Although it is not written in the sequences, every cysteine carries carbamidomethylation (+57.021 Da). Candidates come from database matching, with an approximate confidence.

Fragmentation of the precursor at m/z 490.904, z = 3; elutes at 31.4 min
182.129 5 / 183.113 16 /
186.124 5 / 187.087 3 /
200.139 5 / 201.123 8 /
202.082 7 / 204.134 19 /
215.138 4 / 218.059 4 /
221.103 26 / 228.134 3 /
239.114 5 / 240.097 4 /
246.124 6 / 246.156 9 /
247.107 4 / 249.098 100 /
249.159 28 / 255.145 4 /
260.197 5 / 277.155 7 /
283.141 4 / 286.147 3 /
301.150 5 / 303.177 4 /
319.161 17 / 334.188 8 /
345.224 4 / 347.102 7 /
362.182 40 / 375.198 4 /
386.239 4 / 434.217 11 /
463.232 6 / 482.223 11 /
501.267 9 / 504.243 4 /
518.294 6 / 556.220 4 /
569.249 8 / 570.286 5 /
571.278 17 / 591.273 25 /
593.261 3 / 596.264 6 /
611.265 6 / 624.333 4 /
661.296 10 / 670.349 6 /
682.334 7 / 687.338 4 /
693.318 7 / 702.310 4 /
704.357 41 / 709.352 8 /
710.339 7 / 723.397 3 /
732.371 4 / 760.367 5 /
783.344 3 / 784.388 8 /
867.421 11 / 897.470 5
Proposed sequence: QVCGELNVHMQR
Probability: 90%
Runners-up: none in contention
Formula: C59H99N21O19S2
Bond coverage: 7 of 11
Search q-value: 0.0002
Source protein: EF-hand domain-containing protein (LMXM_24_1560, E9AX01)
Position in protein: 25-36
Organism: Leishmania mexicana
Residues whose order the peaks leave open: Q1-V2, C3-E5, Q11-R12
Marked peaks: 303.177 is y2+, 434.217 is y3+, 571.278 is y4+, 286.147 is y4++, 670.349 is y5+, 784.388 is y6+, 897.470 is y7+, 228.134 is b2+, 556.220 is b5-H2O+, 783.344 is b7-H2O+, 200.139 is a2+

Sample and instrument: The analysed material came from Leishmania mexicana MHOM/GT/2001/U1103. Sample details: strain: MHOM/GT/2001/U1103 Cas9 T7; material: flagellar skeletons (axonemes) of promastigotes; genotype: parental (Cas9 T7); extract: detergent- and salt-insoluble flagellar skeleton fraction. Cleaved with trypsin. Fragmentation: HCD; instrument: Q Exactive.